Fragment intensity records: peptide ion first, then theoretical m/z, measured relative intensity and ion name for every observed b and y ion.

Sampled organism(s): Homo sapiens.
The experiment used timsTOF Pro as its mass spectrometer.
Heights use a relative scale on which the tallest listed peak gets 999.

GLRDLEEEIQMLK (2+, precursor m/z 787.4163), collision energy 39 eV
260.1969	177	y2
327.2139	354	b3
391.2374	854	y3
519.2960	999	y4
555.3250	387	b5
632.3800	370	y5
684.3675	387	b6
761.4226	596	y6
813.4101	177	b7
890.4652	628	y7
942.4527	886	b8
1055.5367	210	b9
1183.5953	161	b10
1247.6188	725	y10
1314.6359	161	b11

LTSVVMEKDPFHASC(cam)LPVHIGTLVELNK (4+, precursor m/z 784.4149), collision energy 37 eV
261.1557	874	y2
374.2398	999	y3
401.2395	562	b4
503.2824	587	y4
550.7864	937	b10++
562.3271	524	y10++
602.3508	674	y5
660.3877	400	y12++
840.4611	362	y15++
873.5040	712	y8
888.4859	699	b8
908.4420	350	b16++
986.5881	150	y9
1252.6520	125	y22++
1381.2062	137	b25++
1384.6930	137	b12

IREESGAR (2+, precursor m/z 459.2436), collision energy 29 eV
246.1561	209	y2
270.1924	115	b2
303.1775	189	y3
390.2096	416	y4
399.2350	106	b3
519.2521	586	y5
528.2776	451	b4
615.3097	195	b5
648.2947	999	y6
672.3311	554	b6
743.3682	560	b7
804.3959	29	y7

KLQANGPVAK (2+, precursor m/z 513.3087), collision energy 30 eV
218.1499	345	y2
317.2183	130	y3
370.2449	278	b3
414.2711	284	y4
441.2820	62	b4
471.2926	351	y5
585.3355	222	y6
612.3464	160	b6
656.3726	999	y7
709.3992	314	b7
784.4312	296	y8
808.4676	185	b8
879.5047	456	b9
897.5153	284	y9

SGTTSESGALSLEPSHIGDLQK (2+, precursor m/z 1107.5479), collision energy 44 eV
388.2554	599	y3
560.3038	586	y5
563.2308	413	b6
673.3879	146	y6
778.3214	519	b9
810.4468	613	y7
978.4374	146	b11
994.5316	306	y9
1123.5742	999	y10
1220.5641	146	b13

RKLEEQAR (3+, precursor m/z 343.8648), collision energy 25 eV
246.1561	382	y2
264.1686	660	b4++
285.2033	999	b2
374.2146	660	y3
398.2874	217	b3
503.2572	617	y4
527.3300	521	b4
632.2998	87	y5
656.3726	235	b5

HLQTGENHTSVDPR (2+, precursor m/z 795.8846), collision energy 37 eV
251.1503	823	b2
272.1717	999	y2
387.1987	373	y3
573.2991	593	y5
666.3206	252	b6
780.3635	241	b7
1319.5974	110	b12

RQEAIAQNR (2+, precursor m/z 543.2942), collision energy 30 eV
414.2096	587	b3
485.2467	450	b4
488.2576	137	y4
598.3307	924	b5
601.3416	649	y5
669.3679	999	b6
672.3787	287	y6
797.4265	300	b7
801.4213	450	y7
911.4694	300	b8
929.4799	924	y8

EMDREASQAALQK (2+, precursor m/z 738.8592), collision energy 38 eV
388.2554	999	y3
530.3297	874	y5
658.3882	774	y6
732.2981	575	b6
1202.5470	774	b11

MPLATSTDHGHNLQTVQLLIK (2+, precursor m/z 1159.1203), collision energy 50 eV
260.1969	505	y2
342.1846	999	b3
413.2217	279	b4
486.3650	258	y4
514.2694	107	b5
601.3014	849	b6
614.4236	279	y5
702.3491	290	b7
713.4920	548	y6
814.5397	226	y7
817.3760	719	b8
954.4349	440	b9
1011.4564	279	b10
1055.6823	129	y9
1148.5154	398	b11
1375.6423	107	b13

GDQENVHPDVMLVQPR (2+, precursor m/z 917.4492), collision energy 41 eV
272.1717	382	y2
400.2303	801	y3
430.1569	432	b4
544.1998	999	b5
612.3828	592	y5
643.2682	752	b6
743.4233	641	y6
780.3271	801	b7
842.4917	358	y7
957.5186	814	y8
992.4068	728	b9
1054.5714	851	y9
1191.6302	493	y10

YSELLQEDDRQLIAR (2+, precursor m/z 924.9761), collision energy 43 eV
380.1452	290	b3
493.2293	999	b4
600.3828	709	y5
606.3134	767	b5
756.4839	898	y6
863.4146	319	b7
871.5108	391	y7
986.5378	637	y8

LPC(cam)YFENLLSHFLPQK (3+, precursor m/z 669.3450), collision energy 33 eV
371.1747	154	b3
372.2242	999	y3
485.3082	268	y4
534.2381	80	b4
598.8430	194	y10++
632.3766	402	y5
663.3643	288	y11++
736.8984	141	y12++
761.3634	355	b12++
769.4355	87	y6
810.3491	389	b6
817.9054	168	b13++
818.4301	194	y13++
856.4676	80	y7
898.4454	429	y14++
924.3920	235	b7
946.9718	335	y15++
969.5516	74	y8
1037.4761	148	b8

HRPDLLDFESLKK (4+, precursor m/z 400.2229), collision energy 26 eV
238.1656	242	y4++
253.6271	873	b4++
275.2078	640	y2
294.1673	543	b2
310.1692	116	b5++
366.7112	621	b6++
388.2918	485	y3
424.2247	873	b7++
475.3239	543	y4
497.7589	572	b8++
506.2470	689	b4
562.2802	999	b9++
604.3321	504	y10++
604.3665	592	y5
619.3311	592	b5
732.4152	524	b6
847.4421	204	b7
866.4618	116	y7